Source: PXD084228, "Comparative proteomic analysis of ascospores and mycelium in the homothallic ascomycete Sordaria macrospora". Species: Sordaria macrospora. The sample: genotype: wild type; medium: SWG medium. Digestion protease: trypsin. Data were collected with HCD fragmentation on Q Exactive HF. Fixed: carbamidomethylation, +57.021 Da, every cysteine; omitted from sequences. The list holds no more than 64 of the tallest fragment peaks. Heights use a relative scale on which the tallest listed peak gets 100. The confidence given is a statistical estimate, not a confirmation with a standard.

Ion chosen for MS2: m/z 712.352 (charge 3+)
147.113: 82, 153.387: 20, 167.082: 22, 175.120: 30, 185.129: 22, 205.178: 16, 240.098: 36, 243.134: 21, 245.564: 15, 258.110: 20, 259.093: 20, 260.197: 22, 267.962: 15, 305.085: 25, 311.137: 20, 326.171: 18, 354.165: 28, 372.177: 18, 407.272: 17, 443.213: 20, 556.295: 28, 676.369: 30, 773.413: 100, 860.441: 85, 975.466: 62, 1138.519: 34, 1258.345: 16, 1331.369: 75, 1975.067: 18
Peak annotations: y_1 = 175.120, y_6 = 676.369, y_7 = 773.413, y_8 = 860.441, y_9 = 975.466, y_10 = 1138.519, b_2 = 259.093, b_3 = 372.177, b_4 = 443.213, b_5 = 556.295, b_3-H2O = 354.165, int(LA) = 185.129, int(EQ-H2O) = 240.098, int(EL) = 243.134, int(EQ) = 258.110
Match: EELALIEQAYDSPGTTLER
Certainty: confident
Modified residues: none | Elemental formula: C92H147N23O35 | Calculated mass: 2134.0430 Da | Explained intensity: 59% | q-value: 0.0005 | From protein: MPN domain-containing protein (SMACR_02111, A0A8S8ZKF6) | Taxon: Sordaria macrospora | Observed mass: 2134.034 Da | Order taken from the database: I6-A9, G14-E18